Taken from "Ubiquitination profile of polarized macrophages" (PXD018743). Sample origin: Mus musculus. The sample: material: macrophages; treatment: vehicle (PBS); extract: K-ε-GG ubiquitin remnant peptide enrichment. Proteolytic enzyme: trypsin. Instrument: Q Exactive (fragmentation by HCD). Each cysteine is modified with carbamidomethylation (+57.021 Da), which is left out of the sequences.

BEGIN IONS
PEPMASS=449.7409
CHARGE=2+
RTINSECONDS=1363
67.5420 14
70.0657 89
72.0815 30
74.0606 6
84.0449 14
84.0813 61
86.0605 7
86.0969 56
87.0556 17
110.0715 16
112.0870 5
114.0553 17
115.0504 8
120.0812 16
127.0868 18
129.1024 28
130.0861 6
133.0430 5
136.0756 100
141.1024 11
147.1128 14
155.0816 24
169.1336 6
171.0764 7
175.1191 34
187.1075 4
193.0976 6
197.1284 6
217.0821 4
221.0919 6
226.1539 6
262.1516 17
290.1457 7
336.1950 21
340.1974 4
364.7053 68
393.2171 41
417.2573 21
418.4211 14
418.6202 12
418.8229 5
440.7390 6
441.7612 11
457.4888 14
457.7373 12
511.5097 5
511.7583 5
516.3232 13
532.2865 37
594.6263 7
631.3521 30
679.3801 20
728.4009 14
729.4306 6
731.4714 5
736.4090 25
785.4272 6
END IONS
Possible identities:
  (+42.01)-AGPVK(+114.04)DR [very high]
Theoretical neutral mass: 897.4668 Da; Precursor error: +0.5 ppm; Intensity explained: 37%; Backbone bonds with an ion: 6 of 6; Protein: Ribonuclease P protein subunit p21 (Rpp21, Q8R040); Location: 2-8; Species: Mus musculus; Residues whose order the peaks leave open: none
Assignments: immonium P (70.0657) | immonium V (72.0815) | a1 (86.0605) | immonium R-NH3 (112.0870) | b1 (114.0553) | b2 (171.0764) | y1 (175.1191) | y2 (290.1457) | y5++ (364.7053) | y6++ (393.2171) | prec-H2O++ (440.7390) | y3 (532.2865) | y4 (631.3521) | y5 (728.4009) | y6 (785.4272)